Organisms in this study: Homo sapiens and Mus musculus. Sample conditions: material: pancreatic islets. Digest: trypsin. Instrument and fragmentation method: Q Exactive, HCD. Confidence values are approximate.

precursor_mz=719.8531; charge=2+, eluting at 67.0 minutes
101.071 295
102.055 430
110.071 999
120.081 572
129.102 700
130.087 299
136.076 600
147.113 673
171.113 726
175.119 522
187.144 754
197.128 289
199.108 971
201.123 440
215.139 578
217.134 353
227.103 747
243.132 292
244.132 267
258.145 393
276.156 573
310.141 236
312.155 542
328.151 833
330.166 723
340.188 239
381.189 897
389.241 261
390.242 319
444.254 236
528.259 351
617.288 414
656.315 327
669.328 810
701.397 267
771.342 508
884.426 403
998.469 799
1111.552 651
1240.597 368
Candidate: TPELNLDQFHD(-18.01)K
Conf.: fairly high
Elemental formula: C64H95N17O21
Matched intensity: 68%
Bonds covered: 11 of 11
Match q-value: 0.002
Protein match: Calnexin (CANX, P27824)
Residues: 171-182
Species: Homo sapiens
Precursor neutral mass: 1437.692 Da
Peaks accounted for: y(1)+ +K 147.113, y(2)+ +D(-18.01) 244.132, y(3)+ +H 381.189, y(4)+ +F 528.259, y(5)+ +Q 656.315, y(6)+ +D 771.342, y(7)+ +L 884.426, y(8)+ +N 998.469, y(9)+ +L 1111.552, y(10)+ +E 1240.597, y(11)++ +P 669.328, b(2)+ +TP 199.108, b(3)+ +E 328.151, y(1)-H2O+ 129.102, y(1)-NH3+ 130.087, y(2)-NH3+ 227.103, b(3)-H2O+ 310.141, a(2)+ 171.113, internal EL-CO 215.139, internal EL 243.132, internal PEL 340.188, immonium Q 101.071, immonium E 102.055, immonium H 110.071, immonium F 120.081